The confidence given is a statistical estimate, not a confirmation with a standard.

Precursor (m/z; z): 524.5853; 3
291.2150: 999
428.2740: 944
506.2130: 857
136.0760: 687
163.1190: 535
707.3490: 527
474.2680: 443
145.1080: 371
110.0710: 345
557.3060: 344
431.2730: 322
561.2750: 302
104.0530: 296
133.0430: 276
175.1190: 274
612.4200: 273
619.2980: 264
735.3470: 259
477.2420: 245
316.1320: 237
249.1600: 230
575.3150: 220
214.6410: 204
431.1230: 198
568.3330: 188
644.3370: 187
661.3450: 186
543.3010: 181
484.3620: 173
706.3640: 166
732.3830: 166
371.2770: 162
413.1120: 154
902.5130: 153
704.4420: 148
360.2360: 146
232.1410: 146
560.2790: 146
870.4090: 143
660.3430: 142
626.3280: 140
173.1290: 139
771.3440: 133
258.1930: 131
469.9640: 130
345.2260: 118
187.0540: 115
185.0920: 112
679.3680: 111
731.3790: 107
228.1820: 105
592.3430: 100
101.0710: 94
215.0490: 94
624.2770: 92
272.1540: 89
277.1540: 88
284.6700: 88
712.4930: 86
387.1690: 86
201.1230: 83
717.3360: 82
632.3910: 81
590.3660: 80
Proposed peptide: [iTRAQ4plex]-SLETC[Carbamidomethyl]MYDHK[iTRAQ4plex]
Posterior probability: 99%
PTMs: an iTRAQ 4-plex tag on the N-terminus, carbamidomethylation on C5 and an iTRAQ 4-plex tag on K10
Chemical formula: C61[13C]6H106N16[15N]2O21S2
Precursor mass error: -1.4 ppm
Intensity explained: 45%
Bond coverage: 9 of 9
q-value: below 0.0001
Protein match: Cytoplasmic dynein 1 heavy chain 1 (Dync1h1, Q9JHU4)
Residues: 861-870
Organism: Mus musculus
Observed mass: 1570.734 Da
Order not shown by the fragments: none
Assigned peaks:
291.2150: 999 (y1)
428.2740: 944 (y2)
506.2130: 857 (none)
136.0760: 687 (immonium Y)
163.1190: 535 (none)
707.3490: 527 (a5)
474.2680: 443 (b3)
145.1080: 371 (cleaved tag)
110.0710: 345 (immonium H)
557.3060: 344 (b4-H2O)
431.2730: 322 (none)
561.2750: 302 (none)
104.0530: 296 (immonium M)
133.0430: 276 (immonium C(cam))
175.1190: 274 (none)
612.4200: 273 (none)
619.2980: 264 (none)
735.3470: 259 (b5)
477.2420: 245 (none)
316.1320: 237 (none)
249.1600: 230 (none)
575.3150: 220 (b4)
214.6410: 204 (y2++)
431.1230: 198 (none)
568.3330: 188 (none)
644.3370: 187 (none)
661.3450: 186 (none)
543.3010: 181 (y3)
484.3620: 173 (none)
706.3640: 166 (y4)
732.3830: 166 (none)
371.2770: 162 (none)
413.1120: 154 (none)
902.5130: 153 (none)
704.4420: 148 (none)
360.2360: 146 (none)
232.1410: 146 (b1)
560.2790: 146 (none)
870.4090: 143 (none)
660.3430: 142 (none)
626.3280: 140 (none)
173.1290: 139 (none)
771.3440: 133 (none)
258.1930: 131 (none)
469.9640: 130 (none)
345.2260: 118 (b2)
187.0540: 115 (none)
185.0920: 112 (none)
679.3680: 111 (none)
731.3790: 107 (none)
228.1820: 105 (none)
592.3430: 100 (none)
101.0710: 94 (none)
215.0490: 94 (none)
624.2770: 92 (none)
272.1540: 89 (y3++)
277.1540: 88 (none)
284.6700: 88 (none)
712.4930: 86 (none)
387.1690: 86 (none)
201.1230: 83 (none)
717.3360: 82 (b5-H2O)
632.3910: 81 (none)
590.3660: 80 (none)

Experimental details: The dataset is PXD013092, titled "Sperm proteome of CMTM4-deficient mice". The sample was obtained from Mus musculus. Sample conditions: material: sperm; itraq mix: Cmtm4 knockout and wild type. Digestion: trypsin. The peptides were measured on Q Exactive.